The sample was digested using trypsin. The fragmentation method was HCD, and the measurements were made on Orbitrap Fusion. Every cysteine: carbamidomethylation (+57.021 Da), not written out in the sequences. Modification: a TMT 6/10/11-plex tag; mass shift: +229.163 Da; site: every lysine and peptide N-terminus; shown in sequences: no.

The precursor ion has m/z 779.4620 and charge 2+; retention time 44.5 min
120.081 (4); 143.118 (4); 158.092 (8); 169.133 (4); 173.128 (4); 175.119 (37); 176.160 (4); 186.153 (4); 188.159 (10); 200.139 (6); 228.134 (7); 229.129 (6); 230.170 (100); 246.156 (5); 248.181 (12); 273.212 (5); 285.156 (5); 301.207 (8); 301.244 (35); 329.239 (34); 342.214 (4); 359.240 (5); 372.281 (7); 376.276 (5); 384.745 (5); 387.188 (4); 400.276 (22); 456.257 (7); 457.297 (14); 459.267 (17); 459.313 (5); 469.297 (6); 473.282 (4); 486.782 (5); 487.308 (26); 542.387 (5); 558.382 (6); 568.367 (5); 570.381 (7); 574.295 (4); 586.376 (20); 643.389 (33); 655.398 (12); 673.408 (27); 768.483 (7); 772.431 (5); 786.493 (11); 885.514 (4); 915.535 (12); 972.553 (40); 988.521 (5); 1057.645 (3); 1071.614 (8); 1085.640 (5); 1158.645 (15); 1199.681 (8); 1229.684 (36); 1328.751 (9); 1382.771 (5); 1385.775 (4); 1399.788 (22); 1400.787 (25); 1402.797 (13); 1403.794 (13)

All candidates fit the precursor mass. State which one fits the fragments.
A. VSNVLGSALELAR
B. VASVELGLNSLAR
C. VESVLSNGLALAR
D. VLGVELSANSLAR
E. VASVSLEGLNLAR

E, which is VASVSLEGLNLAR. Matched b and y ion counts: 6 for A, 15 for B, 6 for C, 6 for D and 21 for E.

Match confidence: very strong
Identified fragments:
- y1, 175.119
- y2, 246.156
- y3, 359.240
- y4, 473.282
- y6, 643.389
- y7, 772.431
- y8, 885.514
- y9 2+, 486.782
- y10, 1071.614
- y11, 1158.645
- y12, 1229.684
- b1, 329.239
- b2, 400.276
- b3, 487.308
- b4, 586.376
- b5, 673.408
- b6, 786.493
- b7, 915.535
- b8, 972.553
- b9, 1085.640
- b10, 1199.681
- y1-NH3, 158.092
- y2-NH3, 229.129
- y3-NH3, 342.214
- y4-NH3, 456.257
- b3-H2O, 469.297
- b4-H2O, 568.367
- b5-H2O, 655.398
- b6-H2O, 768.483
- a1, 301.244
- a2, 372.281
- a3, 459.313
- a4, 558.382
- a9, 1057.645
- internal LN-CO, 200.139
- internal LN, 228.134
- internal GLN, 285.156
- internal SLEG, 387.188
- intact tag, 230.170